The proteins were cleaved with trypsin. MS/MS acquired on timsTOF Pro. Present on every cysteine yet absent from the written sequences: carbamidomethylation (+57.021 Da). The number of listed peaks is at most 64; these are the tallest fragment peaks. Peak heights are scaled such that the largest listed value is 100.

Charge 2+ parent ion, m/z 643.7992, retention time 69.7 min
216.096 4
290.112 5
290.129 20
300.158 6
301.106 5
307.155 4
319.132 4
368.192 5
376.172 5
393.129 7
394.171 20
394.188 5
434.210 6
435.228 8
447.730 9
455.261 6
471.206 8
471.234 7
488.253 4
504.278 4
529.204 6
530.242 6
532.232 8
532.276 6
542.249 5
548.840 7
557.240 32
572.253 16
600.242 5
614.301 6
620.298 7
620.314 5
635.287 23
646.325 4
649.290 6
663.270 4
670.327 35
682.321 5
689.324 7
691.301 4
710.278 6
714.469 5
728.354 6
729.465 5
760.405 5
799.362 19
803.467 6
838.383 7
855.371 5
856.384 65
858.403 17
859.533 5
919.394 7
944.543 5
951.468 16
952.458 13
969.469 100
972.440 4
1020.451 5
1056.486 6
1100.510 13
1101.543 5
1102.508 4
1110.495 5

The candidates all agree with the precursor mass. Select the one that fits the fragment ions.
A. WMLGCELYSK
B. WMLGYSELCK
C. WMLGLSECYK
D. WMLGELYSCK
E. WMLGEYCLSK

WMLGELYSCK (D).

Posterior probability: 0.99
Annotated peaks: y8+ at 969.469, y7+ at 856.384, y5+ at 670.327, y4+ at 557.240, precursor-NH3++ at 635.287, a2+ at 290.129, y3+ at 394.171, y6+ at 799.362, y8-H2O+ at 951.468, y9+ at 1100.510, y7-H2O+ at 838.383, y2-NH3+ at 290.112, y9-NH3++ at 542.249